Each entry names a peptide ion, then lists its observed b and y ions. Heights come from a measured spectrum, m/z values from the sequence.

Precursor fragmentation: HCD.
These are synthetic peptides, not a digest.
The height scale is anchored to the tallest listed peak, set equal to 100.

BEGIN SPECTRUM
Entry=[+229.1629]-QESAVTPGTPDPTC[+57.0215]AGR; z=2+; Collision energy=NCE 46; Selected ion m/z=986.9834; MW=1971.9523
|| Ion m/z || Intensity || assignment ||
|| 175.1190 || 21 || y1+ ||
|| 232.1404 || 6 || y2+ ||
|| 303.1775 || 9 || y3+ ||
|| 358.2288 || 42 || b1+ ||
|| 463.2082 || 6 || y4+ ||
|| 487.2714 || 34 || b2+ ||
|| 564.2559 || 2 || y5+ ||
|| 574.3034 || 45 || b3+ ||
|| 645.3405 || 39 || b4+ ||
|| 661.3086 || 100 || y6+ ||
|| 744.4089 || 14 || b5+ ||
|| 845.4566 || 5 || b6+ ||
|| 873.3883 || 1 || y8+ ||
|| 1128.5103 || 1 || y11+ ||
END SPECTRUM

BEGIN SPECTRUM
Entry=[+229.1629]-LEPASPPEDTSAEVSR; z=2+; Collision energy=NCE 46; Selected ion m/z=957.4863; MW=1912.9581
|| Ion m/z || Intensity || assignment ||
|| 175.1190 || 49 || y1+ ||
|| 262.1510 || 15 || y2+ ||
|| 343.2543 || 100 || b1+ ||
|| 361.2194 || 28 || y3+ ||
|| 472.2969 || 91 || b2+ ||
|| 490.2620 || 6 || y4+ ||
|| 561.2991 || 8 || y5+ ||
|| 569.3496 || 21 || b3+ ||
|| 640.3867 || 24 || b4+ ||
|| 648.3311 || 12 || y6+ ||
|| 727.4188 || 28 || b5+ ||
|| 749.3788 || 55 || y7+ ||
|| 864.4058 || 12 || y8+ ||
|| 993.4484 || 5 || y9+ ||
|| 1090.5011 || 10 || y10+ ||
|| 1187.5538 || 8 || y11+ ||
|| 1274.5859 || 2 || y12+ ||
|| 1345.6230 || 1 || y13+ ||
|| 1442.6758 || 5 || y14+ ||
END SPECTRUM

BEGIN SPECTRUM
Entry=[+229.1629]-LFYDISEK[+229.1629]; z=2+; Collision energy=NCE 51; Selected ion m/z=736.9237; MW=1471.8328
|| Ion m/z || Intensity || assignment ||
|| 343.2543 || 100 || b1+ ||
|| 376.2757 || 26 || y1+ ||
|| 490.3227 || 32 || b2+ ||
|| 505.3183 || 8 || y2+ ||
|| 592.3503 || 11 || y3+ ||
|| 653.3860 || 7 || b3+ ||
|| 705.4344 || 4 || y4+ ||
|| 768.4130 || 30 || b4+ ||
|| 820.4614 || 1 || y5+ ||
END SPECTRUM

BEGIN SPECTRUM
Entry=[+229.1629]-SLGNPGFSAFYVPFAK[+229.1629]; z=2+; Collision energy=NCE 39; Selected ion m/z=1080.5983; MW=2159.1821
|| Ion m/z || Intensity || assignment ||
|| 317.2022 || 21 || b1+ ||
|| 376.2757 || 25 || y1+ ||
|| 430.2863 || 13 || b2+ ||
|| 447.3128 || 20 || y2+ ||
|| 487.3078 || 18 || b3+ ||
|| 594.3813 || 5 || y3+ ||
|| 601.3507 || 52 || b4+ ||
|| 691.4340 || 100 || y4+ ||
|| 698.4034 || 3 || b5+ ||
|| 755.4249 || 10 || b6+ ||
|| 790.5024 || 11 || y5+ ||
|| 902.4933 || 7 || b7+ ||
|| 953.5658 || 5 || y6+ ||
|| 989.5254 || 6 || b8+ ||
|| 1060.5625 || 8 || b9+ ||
|| 1100.6342 || 3 || y7+ ||
|| 1171.6713 || 2 || y8+ ||
|| 1207.6309 || 8 || b10+ ||
|| 1258.7034 || 2 || y9+ ||
|| 1370.6942 || 6 || b11+ ||
|| 1469.7626 || 3 || b12+ ||
|| 1559.8459 || 1 || y12+ ||
END SPECTRUM

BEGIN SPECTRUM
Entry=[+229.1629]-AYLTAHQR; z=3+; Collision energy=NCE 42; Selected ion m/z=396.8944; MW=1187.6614
|| Ion m/z || Intensity || assignment ||
|| 175.1190 || 56 || y1+ ||
|| 220.6219 || 17 || y3++ ||
|| 256.1404 || 4 || y4++ ||
|| 301.2073 || 100 || b1+ ||
|| 303.1775 || 24 || y2+ ||
|| 440.2365 || 18 || y3+ ||
|| 464.2707 || 88 || b2+ ||
|| 511.2736 || 18 || y4+ ||
|| 577.3547 || 19 || b3+ ||
|| 612.3212 || 11 || y5+ ||
|| 678.4024 || 6 || b4+ ||
END SPECTRUM

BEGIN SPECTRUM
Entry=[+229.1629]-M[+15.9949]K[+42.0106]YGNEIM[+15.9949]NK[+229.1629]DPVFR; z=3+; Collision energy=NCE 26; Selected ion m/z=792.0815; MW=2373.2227
|| Ion m/z || Intensity || assignment ||
|| 175.1190 || 8 || y1+ ||
|| 322.1874 || 1 || y2+ ||
|| 377.2056 || 2 || b1+ ||
|| 495.8003 || 2 || y6++ ||
|| 505.7444 || 2 || b6++ ||
|| 518.3085 || 100 || y4+ ||
|| 547.3112 || 2 || b2+ ||
|| 552.8218 || 2 || y7++ ||
|| 626.3395 || 2 || y8++ ||
|| 633.3355 || 1 || y5+ ||
|| 682.8815 || 3 || y9++ ||
|| 710.3745 || 2 || b3+ ||
|| 747.4028 || 3 || y10++ ||
|| 767.3959 || 1 || b4+ ||
|| 832.9350 || 1 || y12++ ||
|| 914.4667 || 1 || y13++ ||
|| 928.9680 || 26 || b11++ ||
|| 999.5195 || 2 || y14++ ||
|| 1010.4814 || 2 || b6+ ||
|| 1027.0286 || 1 || b13++ ||
|| 1100.5627 || 2 || b14++ ||
END SPECTRUM

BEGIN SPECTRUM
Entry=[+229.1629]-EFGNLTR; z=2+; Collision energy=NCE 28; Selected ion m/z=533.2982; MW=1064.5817
|| Ion m/z || Intensity || assignment ||
|| 175.1190 || 100 || y1+ ||
|| 276.1666 || 7 || y2+ ||
|| 359.2128 || 49 || b1+ ||
|| 389.2507 || 5 || y3+ ||
|| 503.2936 || 4 || y4+ ||
|| 506.2812 || 13 || b2+ ||
|| 560.3151 || 14 || y5+ ||
|| 563.3027 || 10 || b3+ ||
|| 677.3456 || 65 || b4+ ||
|| 707.3835 || 43 || y6+ ||
|| 790.4297 || 63 || b5+ ||
|| 891.4774 || 61 || b6+ ||
END SPECTRUM

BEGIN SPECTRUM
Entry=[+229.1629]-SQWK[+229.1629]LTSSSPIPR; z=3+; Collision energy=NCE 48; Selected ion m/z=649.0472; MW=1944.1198
|| Ion m/z || Intensity || assignment ||
|| 175.1190 || 81 || y1+ ||
|| 272.1717 || 93 || y2+ ||
|| 317.2022 || 74 || b1+ ||
|| 385.2558 || 4 || y3+ ||
|| 445.2608 || 100 || b2+ ||
|| 482.3085 || 42 || y4+ ||
|| 494.8026 || 88 || b4++ ||
|| 551.3447 || 39 || b5++ ||
|| 569.3406 || 18 || y5+ ||
|| 601.8685 || 28 || b6++ ||
|| 631.3401 || 35 || b3+ ||
|| 645.3845 || 30 || b7++ ||
|| 656.3726 || 16 || y6+ ||
|| 657.9008 || 4 || y10++ ||
|| 688.9006 || 23 || b8++ ||
|| 732.4166 || 9 || b9++ ||
|| 743.4046 || 18 || y7+ ||
|| 844.4523 || 23 || y8+ ||
|| 957.5364 || 19 || y9+ ||
END SPECTRUM

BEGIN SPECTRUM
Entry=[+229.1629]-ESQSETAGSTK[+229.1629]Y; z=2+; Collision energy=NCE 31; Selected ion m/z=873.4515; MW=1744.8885
|| Ion m/z || Intensity || assignment ||
|| 359.2128 || 58 || b1+ ||
|| 428.2423 || 2 || y6++ ||
|| 446.2448 || 28 || b2+ ||
|| 539.3391 || 27 || y2+ ||
|| 574.3034 || 39 || b3+ ||
|| 640.3867 || 24 || y3+ ||
|| 661.3354 || 23 || b4+ ||
|| 727.4188 || 20 || y4+ ||
|| 782.9146 || 100 || b11++ ||
|| 784.4402 || 60 || y5+ ||
|| 790.3781 || 54 || b5+ ||
|| 855.4774 || 56 || y6+ ||
|| 891.4257 || 42 || b6+ ||
|| 956.5250 || 56 || y7+ ||
|| 962.4628 || 35 || b7+ ||
|| 1019.4843 || 20 || b8+ ||
|| 1085.5676 || 23 || y8+ ||
|| 1106.5164 || 19 || b9+ ||
|| 1172.5996 || 45 || y9+ ||
|| 1207.5640 || 13 || b10+ ||
|| 1300.6582 || 15 || y10+ ||
|| 1387.6903 || 50 || y11+ ||
END SPECTRUM